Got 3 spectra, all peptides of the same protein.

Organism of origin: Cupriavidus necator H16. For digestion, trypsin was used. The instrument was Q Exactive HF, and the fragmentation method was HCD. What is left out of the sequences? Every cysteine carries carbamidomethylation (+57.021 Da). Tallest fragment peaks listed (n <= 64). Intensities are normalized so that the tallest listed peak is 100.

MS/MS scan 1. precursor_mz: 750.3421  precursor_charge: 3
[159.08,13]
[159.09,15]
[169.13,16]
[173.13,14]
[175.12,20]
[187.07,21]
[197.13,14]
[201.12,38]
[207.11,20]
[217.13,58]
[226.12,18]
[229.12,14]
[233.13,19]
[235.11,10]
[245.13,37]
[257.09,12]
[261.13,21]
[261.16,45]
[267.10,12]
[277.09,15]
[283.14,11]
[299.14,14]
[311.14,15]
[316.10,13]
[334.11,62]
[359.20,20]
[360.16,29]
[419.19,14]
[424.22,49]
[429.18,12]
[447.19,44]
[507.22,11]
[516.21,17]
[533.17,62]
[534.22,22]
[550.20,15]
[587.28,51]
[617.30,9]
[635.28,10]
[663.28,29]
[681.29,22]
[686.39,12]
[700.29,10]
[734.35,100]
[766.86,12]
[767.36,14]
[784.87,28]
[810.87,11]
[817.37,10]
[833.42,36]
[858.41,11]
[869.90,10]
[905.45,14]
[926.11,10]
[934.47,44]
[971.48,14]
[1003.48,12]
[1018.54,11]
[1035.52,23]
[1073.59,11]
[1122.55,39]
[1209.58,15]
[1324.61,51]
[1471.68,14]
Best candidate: GEM(ox)LSFPFN(deam)SSTTVFYYNK (confidence 0.99)
Explained peaks: 159.08 = a2; 173.13 = int. LS-CO; 187.07 = b2; 201.12 = int. LS; 207.11 = int. SF-CO; 217.13 = int. FP-CO; 233.13 = int. M(ox)L-CO; 235.11 = int. SF; 245.13 = int. FP; 261.13 = int. M(ox)L; 261.16 = y2; 277.09 = int. EM(ox); 283.14 = int. FY-CO; 311.14 = int. FY; 316.10 = b3-H2O; 334.11 = b3; 360.16 = int. PFN(deam); 419.19 = a4; 424.22 = y3; 429.18 = b4-H2O; 447.19 = b4; 507.22 = int. FPFN(deam); 516.21 = b5-H2O; 534.22 = b5; 587.28 = y4; 663.28 = b6-H2O; 681.29 = b6; 734.35 = y5; 784.87 = y13++; 833.42 = y6; 858.41 = y14++; 934.47 = y7; 1035.52 = y8; 1122.55 = y9; 1209.58 = y10; 1324.61 = y11; 1471.68 = y12

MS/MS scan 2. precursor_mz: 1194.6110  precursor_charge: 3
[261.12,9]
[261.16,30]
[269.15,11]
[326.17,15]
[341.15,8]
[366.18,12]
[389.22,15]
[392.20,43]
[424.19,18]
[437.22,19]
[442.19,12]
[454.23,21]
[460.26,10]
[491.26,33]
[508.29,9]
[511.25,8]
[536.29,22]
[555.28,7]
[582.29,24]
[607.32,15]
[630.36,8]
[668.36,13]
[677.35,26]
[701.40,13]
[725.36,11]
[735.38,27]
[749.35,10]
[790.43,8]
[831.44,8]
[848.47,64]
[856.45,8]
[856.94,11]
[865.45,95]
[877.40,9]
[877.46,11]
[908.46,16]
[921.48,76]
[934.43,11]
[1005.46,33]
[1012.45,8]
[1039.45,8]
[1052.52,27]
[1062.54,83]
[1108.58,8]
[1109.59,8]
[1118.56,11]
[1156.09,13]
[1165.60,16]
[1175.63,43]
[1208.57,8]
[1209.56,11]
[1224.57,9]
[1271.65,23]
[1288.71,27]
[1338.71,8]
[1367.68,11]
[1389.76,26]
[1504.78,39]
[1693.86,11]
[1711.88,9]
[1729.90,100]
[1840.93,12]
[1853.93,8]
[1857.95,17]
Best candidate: FAFAVAQLPYYPEVQGAPQN(deam)TIIGGASLWVMGGK (confidence 0.98)
Explained peaks: 261.12 = int. PY; 261.16 = y3; 326.17 = int. PEV; 341.15 = int. PQN(deam); 366.18 = b3; 389.22 = int. AFAV; 392.20 = y4; 424.19 = int. PYY; 437.22 = b4; 442.19 = int. PQN(deam)T; 454.23 = int. PEVQ; 491.26 = y5; 508.29 = a5; 511.25 = int. PEVQG; 536.29 = b5; 555.28 = int. PQN(deam)TI; 582.29 = int. PEVQGA; 607.32 = b6; 668.36 = int. PQN(deam)TII; 677.35 = y6; 735.38 = b7; 749.35 = int. PYYPEV; 790.43 = y7; 831.44 = b8-NH3; 848.47 = b8; 856.45 = y17-H2O++; 856.94 = y17-NH3++; 865.45 = y17++; 877.46 = y8; 1062.54 = y11; 1108.58 = b10; 1109.59 = b10 isotope; 1156.09 = y23++; 1175.63 = y12; 1271.65 = b11; 1288.71 = y13; 1367.68 = y26++; 1389.76 = y14; 1504.78 = y15; 1711.88 = y17-H2O; 1729.90 = y17; 1840.93 = y19-NH3; 1857.95 = y19

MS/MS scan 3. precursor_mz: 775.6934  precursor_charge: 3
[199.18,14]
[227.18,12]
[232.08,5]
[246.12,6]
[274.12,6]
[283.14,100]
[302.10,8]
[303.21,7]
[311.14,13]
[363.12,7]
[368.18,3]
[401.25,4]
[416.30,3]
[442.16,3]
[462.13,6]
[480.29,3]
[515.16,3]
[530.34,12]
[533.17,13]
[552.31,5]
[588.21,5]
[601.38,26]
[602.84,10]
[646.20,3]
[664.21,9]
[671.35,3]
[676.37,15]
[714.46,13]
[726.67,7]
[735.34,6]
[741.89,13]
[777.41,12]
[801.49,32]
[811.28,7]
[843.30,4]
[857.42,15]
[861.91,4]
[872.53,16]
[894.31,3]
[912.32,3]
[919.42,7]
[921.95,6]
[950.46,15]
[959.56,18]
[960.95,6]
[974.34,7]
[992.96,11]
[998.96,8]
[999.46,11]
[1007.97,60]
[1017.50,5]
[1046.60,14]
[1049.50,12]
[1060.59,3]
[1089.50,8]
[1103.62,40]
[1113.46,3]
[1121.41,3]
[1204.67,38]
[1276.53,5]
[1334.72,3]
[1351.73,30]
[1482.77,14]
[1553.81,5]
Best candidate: FYN(deam)GECAMFTGSSASLANIRK (confidence 0.99)
Explained peaks: 232.08 = int. CA; 283.14 = a2; 302.10 = int. N(deam)GE; 303.21 = y2; 311.14 = b2; 363.12 = int. CAM; 401.25 = y7++; 416.30 = y3; 462.13 = int. N(deam)GEC; 480.29 = y9++; 530.34 = y4; 552.31 = y11++; 601.38 = y5; 602.84 = y12++; 676.37 = y13++; 714.46 = y6; 726.67 = y20+++; 741.89 = y14++; 777.41 = y15++; 801.49 = y7; 843.30 = b7; 857.42 = y16++; 872.53 = y8; 921.95 = y17++; 950.46 = y18++; 959.56 = y9; 974.34 = b8; 998.96 = y19-H2O++; 999.46 = y19-NH3++; 1007.97 = y19++; 1046.60 = y10; 1089.50 = y20++; 1103.62 = y11; 1121.41 = b9; 1204.67 = y12; 1351.73 = y13; 1482.77 = y14; 1553.81 = y15

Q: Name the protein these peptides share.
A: sn-glycerol-3-phosphate-binding periplasmic protein UgpB (ugpB, Q0K995).

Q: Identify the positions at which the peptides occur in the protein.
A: GEMLSFPFNSSTTVFYYNK (135-153), FYNGECAMFTGSSASLANIRK (260-280), FAFAVAQLPYYPEVQGAPQNTIIGGASLWVMGGK (284-317).

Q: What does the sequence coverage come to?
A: Of the 438 residues in the protein, the peptides cover 74, or 17%.